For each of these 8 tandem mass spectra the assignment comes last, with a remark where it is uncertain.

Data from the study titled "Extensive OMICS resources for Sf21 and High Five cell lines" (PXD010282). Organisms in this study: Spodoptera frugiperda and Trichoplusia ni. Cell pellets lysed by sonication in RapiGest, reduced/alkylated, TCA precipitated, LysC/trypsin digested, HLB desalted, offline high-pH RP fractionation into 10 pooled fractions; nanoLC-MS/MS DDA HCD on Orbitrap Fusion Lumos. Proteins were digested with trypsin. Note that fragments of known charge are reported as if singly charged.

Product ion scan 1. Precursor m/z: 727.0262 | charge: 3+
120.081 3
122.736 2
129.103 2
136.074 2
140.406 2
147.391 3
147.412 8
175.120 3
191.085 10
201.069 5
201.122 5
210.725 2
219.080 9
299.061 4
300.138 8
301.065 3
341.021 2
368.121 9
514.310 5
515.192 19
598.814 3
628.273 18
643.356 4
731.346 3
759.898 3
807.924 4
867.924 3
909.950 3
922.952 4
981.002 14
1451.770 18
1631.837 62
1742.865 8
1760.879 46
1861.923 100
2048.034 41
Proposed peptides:
1) MSVTEGGIRFPETMEGGRPK - 0.90
Order not shown by the fragments: G6-M14, G16-K20
Interpreted peaks: 120.081: imm. F, 129.103: y1-H2O, 191.085: a2, 201.069: b2-H2O, 201.122: int. VT, 219.080: b2, 300.138: b3-H2O, 514.310: y5, 643.356: y6, 922.952: y17-NH3^2+, 981.002: y18^2+, 1631.837: y15, 1742.865: y16-H2O, 1760.879: y16, 1861.923: y17, 2048.034: y19

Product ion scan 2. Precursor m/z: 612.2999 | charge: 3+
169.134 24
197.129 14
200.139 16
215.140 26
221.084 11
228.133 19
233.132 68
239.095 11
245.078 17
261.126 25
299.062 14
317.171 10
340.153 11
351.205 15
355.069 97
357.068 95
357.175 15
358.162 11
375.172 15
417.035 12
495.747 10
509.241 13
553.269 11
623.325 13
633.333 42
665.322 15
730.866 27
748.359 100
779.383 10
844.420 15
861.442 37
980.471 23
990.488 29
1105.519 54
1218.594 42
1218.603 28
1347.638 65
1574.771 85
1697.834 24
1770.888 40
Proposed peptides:
1) M(+15.99)LNLELDEIDSQRDK - 0.99
Order not shown by the fragments: S11-K15
Interpreted peaks: 197.129: b2-CH4SO, 200.139: int. LN-CO, 228.133: int. LN, 233.132: a2, 245.078: int. DE, 261.126: b2, 317.171: y5^2+, 340.153: int. ELD-H2O, 357.175: int. NLE, 358.162: int. ELD, 375.172: b3, 495.747: y8^2+, 553.269: y9^2+, 633.333: y5, 665.322: y11-H2O^2+, 730.866: y12^2+, 748.359: y6, 779.383: y13-NH3^2+, 844.420: y14^2+, 861.442: y7, 990.488: y8, 1105.519: y9, 1218.594: y10, 1347.638: y11, 1574.771: y13

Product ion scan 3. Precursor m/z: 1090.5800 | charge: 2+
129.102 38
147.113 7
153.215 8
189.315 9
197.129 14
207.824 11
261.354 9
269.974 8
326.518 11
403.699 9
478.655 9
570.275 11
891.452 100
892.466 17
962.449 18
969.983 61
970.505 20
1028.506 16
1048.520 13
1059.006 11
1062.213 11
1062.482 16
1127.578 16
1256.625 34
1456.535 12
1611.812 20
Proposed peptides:
1) IKPVMNQIEVHPYLNQEK - 0.90
Order not shown by the fragments: I1-K2, P3-M5, N6-I8, P12-E17
Interpreted peaks: 129.102: y1-H2O, 147.113: y1, 197.129: int. PV, 891.452: y7, 969.983: y16^2+, 1028.506: y8, 1127.578: y9, 1256.625: y10, 1611.812: y13

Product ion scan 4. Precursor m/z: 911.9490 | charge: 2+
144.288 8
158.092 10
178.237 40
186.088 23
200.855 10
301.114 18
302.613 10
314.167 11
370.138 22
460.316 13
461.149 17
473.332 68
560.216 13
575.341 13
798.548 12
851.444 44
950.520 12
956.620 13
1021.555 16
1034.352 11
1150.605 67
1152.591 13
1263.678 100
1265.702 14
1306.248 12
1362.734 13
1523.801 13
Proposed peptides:
1) NADC(+57.02)VIEAVFEDLSIK - 0.99
Order not shown by the fragments: N1-A2, F10-E11, L13-K16
Interpreted peaks: 158.092: a2, 186.088: b2, 301.114: b3, 460.316: y4, 461.149: b4, 560.216: b5, 575.341: y5, 851.444: y7, 950.520: y8, 1021.555: y9, 1150.605: y10, 1263.678: y11, 1362.734: y12

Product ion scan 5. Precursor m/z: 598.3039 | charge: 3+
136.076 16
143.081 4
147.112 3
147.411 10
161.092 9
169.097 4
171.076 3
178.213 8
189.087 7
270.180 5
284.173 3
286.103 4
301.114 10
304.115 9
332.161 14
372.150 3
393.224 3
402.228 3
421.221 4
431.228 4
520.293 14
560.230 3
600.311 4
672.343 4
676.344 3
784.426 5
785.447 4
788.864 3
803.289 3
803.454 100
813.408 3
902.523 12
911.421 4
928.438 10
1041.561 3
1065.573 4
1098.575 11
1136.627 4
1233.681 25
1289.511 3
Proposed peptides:
1) STDANAPAYVPSVHVHK - 0.99
Order not shown by the fragments: S1-T2, A4-A6, P11-V13, H14-V15
Interpreted peaks: 136.076: imm. Y, 147.112: y1, 161.092: a2, 169.097: int. AP, 171.076: b2-H2O, 189.087: b2, 284.173: y2, 286.103: b3-H2O, 301.114: int. DAN, 304.115: b3, 332.161: int. PAY, 372.150: int. DANA, 393.224: y7-H2O^2+, 402.228: y7^2+, 421.221: int. PSVH, 431.228: int. PAYV, 520.293: y4, 560.230: b6, 785.447: y7-H2O, 803.454: y7, 902.523: y8, 1065.573: y9, 1136.627: y10, 1233.681: y11

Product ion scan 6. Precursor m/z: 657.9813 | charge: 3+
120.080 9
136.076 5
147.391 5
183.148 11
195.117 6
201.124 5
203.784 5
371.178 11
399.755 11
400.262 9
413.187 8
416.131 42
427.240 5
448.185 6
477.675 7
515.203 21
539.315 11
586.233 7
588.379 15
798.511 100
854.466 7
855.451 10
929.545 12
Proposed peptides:
1) FGDYQC(+57.02)NSAMPISQLLK - 0.60
Interpreted peaks: 120.080: imm. F, 136.076: imm. Y, 201.124: int. IS, 399.755: y7^2+, 539.315: int. PISQL, 588.379: y5, 798.511: y7, 929.545: y8

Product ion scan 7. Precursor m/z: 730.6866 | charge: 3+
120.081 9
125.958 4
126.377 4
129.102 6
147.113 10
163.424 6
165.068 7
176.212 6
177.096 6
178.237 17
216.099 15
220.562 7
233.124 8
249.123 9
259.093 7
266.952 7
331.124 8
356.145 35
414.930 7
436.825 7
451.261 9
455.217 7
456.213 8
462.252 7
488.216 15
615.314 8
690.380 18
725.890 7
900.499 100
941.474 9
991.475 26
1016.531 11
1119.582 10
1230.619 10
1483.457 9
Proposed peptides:
1) EFGATPEEVSQDPLEVDSLK - 0.90
Order not shown by the fragments: E1-V9, S10-D12, P13-L14, E15-V16, D17-L19
Interpreted peaks: 120.081: imm. F, 129.102: y1-H2O, 147.113: y1, 216.099: int. SQ, 249.123: a2, 259.093: int. EE, 331.124: int. SQD, 356.145: int. PEE, 462.252: y4, 488.216: b5-H2O, 690.380: y6, 900.499: y8, 1230.619: y11

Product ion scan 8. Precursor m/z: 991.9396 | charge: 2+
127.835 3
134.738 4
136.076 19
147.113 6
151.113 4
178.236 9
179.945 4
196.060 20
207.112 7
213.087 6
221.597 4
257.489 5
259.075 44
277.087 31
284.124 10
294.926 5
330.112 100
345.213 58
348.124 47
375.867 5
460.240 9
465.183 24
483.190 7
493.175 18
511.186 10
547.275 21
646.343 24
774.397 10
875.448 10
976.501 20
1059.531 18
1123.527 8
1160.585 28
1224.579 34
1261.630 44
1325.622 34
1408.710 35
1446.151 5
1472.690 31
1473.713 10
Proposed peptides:
1) EM(+15.99)AYFTTM(+15.99)TTQVSDPTK - 0.99
Order not shown by the fragments: E1-M2, P15-T16
Interpreted peaks: 136.076: imm. Y, 147.113: y1, 213.087: b2-CH4SO, 259.075: b2-H2O, 277.087: b2, 284.124: b3-CH4SO, 330.112: b3-H2O, 345.213: y3, 348.124: b3, 460.240: y4, 483.190: a4, 493.175: b4-H2O, 511.186: b4, 547.275: y5, 646.343: y6, 774.397: y7, 875.448: y8, 976.501: y9, 1059.531: y10-CH4SO, 1123.527: y10, 1160.585: y11-CH4SO, 1224.579: y11, 1261.630: y12-CH4SO, 1325.622: y12, 1472.690: y13